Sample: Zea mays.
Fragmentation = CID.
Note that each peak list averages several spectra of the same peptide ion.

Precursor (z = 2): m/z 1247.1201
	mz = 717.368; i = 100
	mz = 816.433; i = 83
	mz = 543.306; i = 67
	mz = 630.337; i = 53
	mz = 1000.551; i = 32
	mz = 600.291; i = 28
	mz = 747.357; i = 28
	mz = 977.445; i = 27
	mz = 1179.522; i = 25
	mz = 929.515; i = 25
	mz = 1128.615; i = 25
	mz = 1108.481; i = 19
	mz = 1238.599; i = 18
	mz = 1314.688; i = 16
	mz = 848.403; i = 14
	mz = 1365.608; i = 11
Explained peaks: 717.368 y7, 816.433 y8, 543.306 y5, 630.337 y6, 1000.551 y10, 600.291 b5, 747.357 b6, 977.445 b8, 1179.522 b10, 929.515 y9, 1128.615 y11, 1108.481 b9, 1238.599 prec-17^2, 1314.688 y12, 848.403 b7, 1365.608 b11
Putative IDs:
1. ITQQEFTEMAWQAIVSSPEVAK (confidence 99%)
Modified residues: none; Calculated mass: 2492.2257 Da